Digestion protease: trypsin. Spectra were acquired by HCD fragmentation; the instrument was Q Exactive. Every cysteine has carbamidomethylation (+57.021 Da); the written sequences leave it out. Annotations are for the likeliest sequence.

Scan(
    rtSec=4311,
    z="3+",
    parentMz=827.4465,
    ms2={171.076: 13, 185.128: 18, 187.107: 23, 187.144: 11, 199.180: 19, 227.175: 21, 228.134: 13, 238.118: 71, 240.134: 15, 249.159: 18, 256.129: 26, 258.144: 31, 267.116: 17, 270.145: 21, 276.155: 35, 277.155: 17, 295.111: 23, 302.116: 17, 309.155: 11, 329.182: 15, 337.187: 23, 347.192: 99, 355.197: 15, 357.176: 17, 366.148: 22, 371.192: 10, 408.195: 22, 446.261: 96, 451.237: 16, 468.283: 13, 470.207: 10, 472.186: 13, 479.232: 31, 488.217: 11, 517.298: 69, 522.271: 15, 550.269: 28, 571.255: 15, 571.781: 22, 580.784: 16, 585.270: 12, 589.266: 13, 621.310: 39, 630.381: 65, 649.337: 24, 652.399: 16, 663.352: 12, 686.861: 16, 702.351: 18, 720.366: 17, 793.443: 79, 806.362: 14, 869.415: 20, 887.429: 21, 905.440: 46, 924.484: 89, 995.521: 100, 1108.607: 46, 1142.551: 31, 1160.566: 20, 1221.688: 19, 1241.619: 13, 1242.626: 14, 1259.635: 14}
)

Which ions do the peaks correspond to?
276.155 is y2 +EK, 347.192 is y3 +A, 446.261 is y4 +V, 517.298 is y5 +A, 630.381 is y6 +I, 793.443 is y7 +Y, 924.484 is y8 +M, 995.521 is y9 +A, 1108.607 is y10 +L, 1221.688 is y11 +L, 187.107 is b2 +VS, 720.366 is b7, 905.440 is b9 +NA, 1160.566 is b12 +PAS, 1259.635 is b13 +V, 258.144 is y2-H2O, 329.182 is y3-H2O, 270.145 is b3-H2O, 357.176 is b4-H2O, 488.217 is b5-H2O, 589.266 is b6-H2O, 702.351 is b7-H2O, 887.429 is b9-H2O, 1142.551 is b12-H2O, 1241.619 is b13-H2O, 185.128 is int(LA), 199.180 is int(LL-CO), 227.175 is int(LL), 228.134 is int(IN), 238.118 is int(PAS-H2O), 240.134 is int(APA), 249.159 is int(YI-CO), 256.129 is int(PAS), 267.116 is int(MY-CO), 277.155 is int(YI), 295.111 is int(MY), 355.197 is int(PASV), 366.148 is int(AMY), 371.192 is int(AVAE), 408.195 is int(MYI), 468.283 is int(PASVL), 479.232 is int(LAMY), 1242.626 is b13-H2O 13C

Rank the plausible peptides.
#1 VSTSMTINAPASVLLAMYIAVAEK [99%]

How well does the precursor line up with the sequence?
Using the theoretical m/z of 827.4428, one obtains an error of +4.5 ppm.